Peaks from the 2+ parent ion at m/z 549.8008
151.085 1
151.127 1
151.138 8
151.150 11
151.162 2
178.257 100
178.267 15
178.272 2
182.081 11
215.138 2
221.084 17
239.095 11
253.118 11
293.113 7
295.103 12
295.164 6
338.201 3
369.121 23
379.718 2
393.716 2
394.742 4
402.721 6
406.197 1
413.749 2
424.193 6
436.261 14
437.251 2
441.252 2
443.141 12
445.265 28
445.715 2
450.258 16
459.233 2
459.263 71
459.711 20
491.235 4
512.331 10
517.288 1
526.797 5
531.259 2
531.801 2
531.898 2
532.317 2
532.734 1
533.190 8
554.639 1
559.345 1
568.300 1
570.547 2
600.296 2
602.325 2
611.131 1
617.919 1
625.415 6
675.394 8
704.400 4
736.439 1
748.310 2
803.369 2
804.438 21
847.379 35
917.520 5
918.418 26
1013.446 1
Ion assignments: y1+ = 182.081 | y2+ = 295.164 | b6++ = 338.201 | b7-H2O++ = 393.716 | b7++ = 402.721 | y3-H2O+ = 406.197 | b8-H2O++ = 450.258 | b8++ = 459.263 | b5+ = 512.331 | b6+ = 675.394 | b7+ = 804.438 | b8+ = 917.520
Likeliest peptide: GRKGIYEIY
Estimated confidence: very strong, 98%
Other candidates: -
Molecular formula: C51H79N13O14; Calculated mass: 1097.5869 Da; Explained intensity: 27%; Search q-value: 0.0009; Protein: Cullin-1 (CUL1, Q13616); Protein positions: 152-160; Taxon: Homo sapiens; Neutral mass: 1097.587 Da

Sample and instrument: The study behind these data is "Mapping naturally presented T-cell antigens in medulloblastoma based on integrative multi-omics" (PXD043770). organism=Homo sapiens. The sample: material: brain tumor tissue; clinical group: medulloblastoma; extract: HLA class I immunoprecipitation (W6/32). Protease digestion: not performed. Note that the data were acquired on Orbitrap Fusion Lumos with CID fragmentation.